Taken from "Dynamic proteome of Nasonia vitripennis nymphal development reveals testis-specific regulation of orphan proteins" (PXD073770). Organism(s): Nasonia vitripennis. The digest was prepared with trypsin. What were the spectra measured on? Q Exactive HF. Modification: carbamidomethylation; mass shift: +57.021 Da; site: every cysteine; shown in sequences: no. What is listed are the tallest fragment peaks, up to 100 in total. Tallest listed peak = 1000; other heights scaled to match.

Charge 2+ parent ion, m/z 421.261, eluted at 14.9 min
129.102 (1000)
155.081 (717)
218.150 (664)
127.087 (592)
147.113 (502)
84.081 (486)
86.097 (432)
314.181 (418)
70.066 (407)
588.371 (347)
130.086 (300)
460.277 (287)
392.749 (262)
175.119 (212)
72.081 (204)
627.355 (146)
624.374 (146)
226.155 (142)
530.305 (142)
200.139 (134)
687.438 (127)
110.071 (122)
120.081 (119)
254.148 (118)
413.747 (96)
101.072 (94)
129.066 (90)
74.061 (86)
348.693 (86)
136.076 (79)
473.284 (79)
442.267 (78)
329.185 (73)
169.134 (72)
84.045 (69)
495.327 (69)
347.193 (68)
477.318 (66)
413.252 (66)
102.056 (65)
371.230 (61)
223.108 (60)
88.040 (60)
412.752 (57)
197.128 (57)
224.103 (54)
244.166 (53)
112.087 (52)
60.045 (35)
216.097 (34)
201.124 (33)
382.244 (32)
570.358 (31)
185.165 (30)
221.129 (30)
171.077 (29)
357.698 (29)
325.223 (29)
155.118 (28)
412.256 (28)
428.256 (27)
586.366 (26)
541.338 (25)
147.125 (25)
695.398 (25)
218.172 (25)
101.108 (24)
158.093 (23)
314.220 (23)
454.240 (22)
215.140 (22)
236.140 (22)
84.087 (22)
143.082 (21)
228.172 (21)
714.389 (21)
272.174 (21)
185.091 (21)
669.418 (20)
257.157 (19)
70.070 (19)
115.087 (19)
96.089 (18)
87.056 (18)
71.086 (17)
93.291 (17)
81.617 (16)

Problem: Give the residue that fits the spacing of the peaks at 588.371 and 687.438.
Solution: The match is valine (V): gap 99.067, residue mass 99.068.

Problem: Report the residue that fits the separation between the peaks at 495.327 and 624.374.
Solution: The gap is 129.047, which matches glutamate (E), residue mass 129.043.

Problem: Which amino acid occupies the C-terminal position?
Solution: It is lysine (K).

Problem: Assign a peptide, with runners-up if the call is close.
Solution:
  GPVKLEAK, probability 0.99

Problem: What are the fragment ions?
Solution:
imm P 70.066
imm V 72.081
imm E-H2O 84.045
imm K-NH3 84.081
imm L/I 86.097
imm K 101.108
imm E 102.056
a2+ 127.087
y1-H2O+ 129.102
y1-NH3+ 130.086
y1+ 147.113
b2+ 155.081
int PV-CO 169.134
int PV 197.128
y2-H2O+ 200.139
y2-NH3+ 201.124
y2+ 218.150
a3+ 226.155
int VK 228.172
b3-H2O+ 236.140
b3+ 254.148
int PVK 325.223
y3-H2O+ 329.185
y3+ 347.193
int KLE 371.230
b4+ 382.244
y7++ 392.749
precursor-H2O++ 412.256
y4-H2O+ 442.267
y4+ 460.277
b5-H2O+ 477.318
b5+ 495.327
y5-H2O+ 570.358
y5+ 588.371
b6+ 624.374
y6+ 687.438